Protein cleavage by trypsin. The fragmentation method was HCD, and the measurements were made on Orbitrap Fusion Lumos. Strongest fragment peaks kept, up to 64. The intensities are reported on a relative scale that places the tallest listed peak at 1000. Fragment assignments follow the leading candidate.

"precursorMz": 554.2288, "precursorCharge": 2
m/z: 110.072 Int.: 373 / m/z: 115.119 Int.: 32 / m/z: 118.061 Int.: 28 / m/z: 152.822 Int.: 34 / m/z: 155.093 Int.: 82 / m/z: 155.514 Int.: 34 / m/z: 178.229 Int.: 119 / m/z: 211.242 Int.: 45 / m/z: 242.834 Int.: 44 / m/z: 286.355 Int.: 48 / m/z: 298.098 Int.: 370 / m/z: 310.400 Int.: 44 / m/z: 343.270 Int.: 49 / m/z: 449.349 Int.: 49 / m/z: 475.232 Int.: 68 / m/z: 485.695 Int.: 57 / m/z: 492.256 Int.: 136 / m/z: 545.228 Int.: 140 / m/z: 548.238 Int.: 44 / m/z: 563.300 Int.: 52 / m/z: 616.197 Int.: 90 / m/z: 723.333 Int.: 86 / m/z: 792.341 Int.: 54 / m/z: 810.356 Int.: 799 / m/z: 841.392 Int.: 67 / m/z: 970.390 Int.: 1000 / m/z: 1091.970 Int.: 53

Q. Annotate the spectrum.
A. {"y8": 970.390, "y7": 810.356, "imm H": 110.072, "b2": 298.098, "prec-H2O 2+": 545.228, "y4": 492.256, "b5": 616.197, "y6": 723.333, "y4-NH3": 475.232, "y8 2+": 485.695, "y7-H2O": 792.341, "y5": 563.300}

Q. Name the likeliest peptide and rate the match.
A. {"HC[+57.0215]SC[+57.0215]APGYR": "99%"}

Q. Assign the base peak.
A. The peak at m/z 970.390 belongs to y8, i.e. the last 8 residues (CSCAPGYR), charge 1+.

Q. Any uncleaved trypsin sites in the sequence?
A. None were missed.

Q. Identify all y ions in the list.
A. y4, y5, y6, y7 and y8.

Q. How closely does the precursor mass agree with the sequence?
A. Computed m/z 554.2266, giving +4.0 ppm error.